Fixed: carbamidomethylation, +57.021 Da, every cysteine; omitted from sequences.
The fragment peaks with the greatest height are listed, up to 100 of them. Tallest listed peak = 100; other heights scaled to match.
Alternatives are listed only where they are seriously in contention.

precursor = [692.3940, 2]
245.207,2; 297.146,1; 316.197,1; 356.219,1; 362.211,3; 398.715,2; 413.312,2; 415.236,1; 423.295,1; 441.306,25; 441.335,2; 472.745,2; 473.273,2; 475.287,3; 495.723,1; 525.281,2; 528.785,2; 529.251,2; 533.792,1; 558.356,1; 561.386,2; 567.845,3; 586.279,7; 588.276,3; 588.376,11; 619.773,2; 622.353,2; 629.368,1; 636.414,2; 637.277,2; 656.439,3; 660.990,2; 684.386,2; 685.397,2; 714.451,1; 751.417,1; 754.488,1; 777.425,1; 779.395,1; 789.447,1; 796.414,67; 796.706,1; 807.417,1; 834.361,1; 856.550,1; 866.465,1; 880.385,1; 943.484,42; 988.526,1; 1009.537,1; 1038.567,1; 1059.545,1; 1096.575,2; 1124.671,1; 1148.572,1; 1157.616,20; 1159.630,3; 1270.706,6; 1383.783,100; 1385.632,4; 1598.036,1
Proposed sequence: LLK(+86.04)FPLGPCPR - fairly confident
Modified residues: hydroxyisobutyrylation on K3
Formula: C65H106N16O15S
Precursor error: -0.7 ppm
Backbone bonds with an ion: 6 of 10
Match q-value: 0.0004
Source protein: Lysosomal acid phosphatase (Acp2, P24638)
Position in protein: 151-161
Species: Mus musculus
Residues the ladder does not order: P5-L6, P8-R11
Labelled peaks: y4 = 529.25, y5 +G = 586.28, y7 +PL = 796.41, y7++ = 398.72, y8 +F = 943.48, y9 +K(+86.04) = 1157.62, y10 +L = 1270.71, b3 +LLK(+86.04) = 441.31, b4 +F = 588.38, y7-NH3 = 779.40, b3-H2O = 423.30, a3 = 413.31, precursor = 1383.78, int(K(+86.04)F) = 362.21, int(FPLG) = 415.24

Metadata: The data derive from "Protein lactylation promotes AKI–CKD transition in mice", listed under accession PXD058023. Sample organism: Mus musculus. Recorded for this sample: material: kidney. Enzyme used for proteolysis: trypsin. The mass spectrometer used for acquisition was timsTOF Pro. Note that fragments of known charge are reported as if singly charged.